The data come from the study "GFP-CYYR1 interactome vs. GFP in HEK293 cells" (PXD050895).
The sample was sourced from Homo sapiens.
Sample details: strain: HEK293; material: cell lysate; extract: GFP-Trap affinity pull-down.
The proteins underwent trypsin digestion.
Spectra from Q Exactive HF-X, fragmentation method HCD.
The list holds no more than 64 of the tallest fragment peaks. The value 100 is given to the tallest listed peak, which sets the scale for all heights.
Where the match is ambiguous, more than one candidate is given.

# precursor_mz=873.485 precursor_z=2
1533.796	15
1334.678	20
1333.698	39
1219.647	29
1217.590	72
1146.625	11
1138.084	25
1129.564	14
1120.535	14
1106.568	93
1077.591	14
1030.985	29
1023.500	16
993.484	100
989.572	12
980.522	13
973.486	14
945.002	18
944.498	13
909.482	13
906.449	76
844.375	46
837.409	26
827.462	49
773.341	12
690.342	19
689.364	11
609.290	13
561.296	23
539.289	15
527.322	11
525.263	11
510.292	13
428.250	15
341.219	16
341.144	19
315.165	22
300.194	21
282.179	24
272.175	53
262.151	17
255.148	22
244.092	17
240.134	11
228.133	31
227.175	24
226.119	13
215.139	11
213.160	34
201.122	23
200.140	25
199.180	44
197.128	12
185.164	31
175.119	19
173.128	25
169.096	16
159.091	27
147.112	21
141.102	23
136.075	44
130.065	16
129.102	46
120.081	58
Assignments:
175.119 → y1 +R
609.290 → y5
906.449 → y8 +PTV
993.484 → y9 +S
1106.568 → y10 +L
1219.647 → y11 +L
1333.698 → y12 +N
1533.796 → y14 +SL
213.160 → b2 +LV
300.194 → b3 +S
527.322 → b5 +LN
690.342 → y6-H2O
282.179 → b3-H2O
510.292 → b5-NH3
185.164 → a2
315.165 → int. SLN
341.219 → int. LNL
428.250 → int. SLNL
Proposed sequence: LVSLNLLSPTVLSMCR
Confidence in the match: 0.99
Calculated monoisotopic mass: 1744.9579 Da | Share of listed intensity explained: 35%